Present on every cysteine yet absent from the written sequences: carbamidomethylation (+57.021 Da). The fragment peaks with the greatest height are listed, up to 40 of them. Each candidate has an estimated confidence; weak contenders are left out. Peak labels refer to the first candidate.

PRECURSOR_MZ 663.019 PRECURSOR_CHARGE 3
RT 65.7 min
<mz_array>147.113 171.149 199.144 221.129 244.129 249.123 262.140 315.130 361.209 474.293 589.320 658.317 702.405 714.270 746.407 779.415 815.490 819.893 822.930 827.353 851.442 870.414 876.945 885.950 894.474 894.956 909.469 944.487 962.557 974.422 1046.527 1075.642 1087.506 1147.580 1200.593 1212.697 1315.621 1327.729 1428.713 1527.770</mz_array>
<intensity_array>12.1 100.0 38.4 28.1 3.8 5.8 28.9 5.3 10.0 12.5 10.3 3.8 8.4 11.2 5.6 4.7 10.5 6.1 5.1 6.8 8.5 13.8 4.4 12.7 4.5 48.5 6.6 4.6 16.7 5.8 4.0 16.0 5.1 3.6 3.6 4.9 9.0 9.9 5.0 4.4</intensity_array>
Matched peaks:
147.113	y1 +K
262.140	y2 +D
361.209	y3 +V
474.293	y4 +L
589.320	y5 +D
702.405	y6 +L
815.490	y7 +L
962.557	y8 +F
1075.642	y9 +L
1212.697	y10 +H
1327.729	y11 +N(+0.98)
779.415	y13^2 +TE
822.930	y14^2 +S
851.442	y15^2 +G
894.956	y16^2 +S
944.487	y17^2 +V
199.144	b2 +VV
244.129	y2-H2O
885.950	y16-H2O^2
171.149	a2
Proposed sequence: VVSGSTEN(+0.98)HLFLLDLVDK (secure)
Mods: deamidation on N8 | Formula: C89H143N21O30 | Calculated monoisotopic mass: 1986.0310 Da | Intensity explained: 72% | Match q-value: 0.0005 | Protein's organism: Photorhabdus laumondii | Residues the ladder does not order: T6-E7

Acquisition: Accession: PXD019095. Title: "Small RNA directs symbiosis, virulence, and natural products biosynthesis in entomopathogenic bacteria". Source organism: Photorhabdus laumondii. Cell pellets lysed in deoxycholate buffer, reduced with TCEP, alkylated with chloroacetamide, trypsin digested, desalted on C18 spin columns; nanoLC C18 30 min gradient on Q Exactive Plus, label-free quantification. Proteins were cut into peptides with trypsin.